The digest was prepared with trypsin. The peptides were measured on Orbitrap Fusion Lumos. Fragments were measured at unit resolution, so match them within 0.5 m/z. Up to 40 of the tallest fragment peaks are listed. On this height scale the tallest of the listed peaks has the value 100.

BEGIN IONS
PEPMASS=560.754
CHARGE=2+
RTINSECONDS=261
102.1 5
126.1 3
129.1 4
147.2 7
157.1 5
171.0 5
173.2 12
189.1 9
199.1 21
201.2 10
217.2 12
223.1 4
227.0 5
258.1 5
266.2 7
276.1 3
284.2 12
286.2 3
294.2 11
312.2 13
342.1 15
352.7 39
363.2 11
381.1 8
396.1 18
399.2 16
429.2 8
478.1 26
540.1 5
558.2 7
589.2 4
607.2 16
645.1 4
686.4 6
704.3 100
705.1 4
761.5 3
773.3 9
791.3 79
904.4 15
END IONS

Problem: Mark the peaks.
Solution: 704.3 -> y(6); 791.3 -> y(7); 352.7 -> y(6)²⁺; 478.1 -> y(4); 199.1 -> b(2)-H2O; 396.1 -> y(7)²⁺; 399.2 -> b(4)-H2O; 607.2 -> y(5); 904.4 -> y(8); 312.2 -> b(3)-H2O; 217.2 -> b(2); 363.2 -> y(3); 773.3 -> y(7)-H2O; 189.1 -> a(2); 147.2 -> y(1); 686.4 -> y(6)-H2O; 258.1 -> y(2)-H2O; 102.1 -> a(1); 589.2 -> y(5)-H2O; 129.1 -> y(1)-H2O; 705.1 -> y(6)+i; 276.1 -> y(2)

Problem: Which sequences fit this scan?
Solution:
  ESISPEDSEK | confident

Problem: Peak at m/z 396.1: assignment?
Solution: The ion y(7)²⁺ accounts for m/z 396.1: the last 7 residues (SPEDSEK), charge 2+.

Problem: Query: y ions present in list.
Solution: y1, y2, y3, y4, y5, y6, y7 and y8.

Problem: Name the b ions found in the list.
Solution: b2.